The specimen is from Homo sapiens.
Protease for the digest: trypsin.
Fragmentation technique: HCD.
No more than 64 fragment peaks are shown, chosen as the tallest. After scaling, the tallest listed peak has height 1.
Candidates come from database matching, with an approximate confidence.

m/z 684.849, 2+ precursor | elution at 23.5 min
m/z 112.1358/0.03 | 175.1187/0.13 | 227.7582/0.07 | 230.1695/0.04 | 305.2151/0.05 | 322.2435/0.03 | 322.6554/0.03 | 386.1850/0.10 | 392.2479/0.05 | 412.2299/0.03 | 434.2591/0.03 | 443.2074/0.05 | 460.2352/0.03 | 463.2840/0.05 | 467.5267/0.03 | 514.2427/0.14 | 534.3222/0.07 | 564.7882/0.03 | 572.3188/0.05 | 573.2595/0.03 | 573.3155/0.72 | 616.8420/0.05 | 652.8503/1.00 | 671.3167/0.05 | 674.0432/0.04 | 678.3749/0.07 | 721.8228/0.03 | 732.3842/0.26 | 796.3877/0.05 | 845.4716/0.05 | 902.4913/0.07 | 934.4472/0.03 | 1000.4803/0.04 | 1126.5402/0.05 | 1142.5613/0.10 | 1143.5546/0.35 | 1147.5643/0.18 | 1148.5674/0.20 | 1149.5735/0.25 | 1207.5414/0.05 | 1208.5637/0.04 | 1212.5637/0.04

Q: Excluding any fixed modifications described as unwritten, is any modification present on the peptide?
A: Yes. Modification(s): a TMTpro tag on the N-terminus and oxidation on M4.

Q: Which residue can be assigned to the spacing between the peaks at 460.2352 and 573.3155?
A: Spacing 113.0803 -> leucine or isoleucine (L/I), residue mass 113.0841.

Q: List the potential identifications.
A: (tmtpro)-SAAM(ox)DLGPMR - firm, 99%

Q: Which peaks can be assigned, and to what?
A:
y1	175.1187
intact tag	305.2151
y3-NH3	386.1850
b1	392.2479
y4-NH3	443.2074
y4	460.2352
b2	463.2840
b3	534.3222
y5	573.3155
prec-CH4SO^2	652.8503
y6-NH3	671.3167
b5-CH4SO	732.3842
b5	796.3877
b6-CH4SO	845.4716
b7-CH4SO	902.4913

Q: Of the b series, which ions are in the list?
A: b1, b2, b3 and b5.

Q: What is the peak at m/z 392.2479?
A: The peak at m/z 392.2479 belongs to b1, i.e. the first residue (S), charge 1+.

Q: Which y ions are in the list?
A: y1, y4 and y5.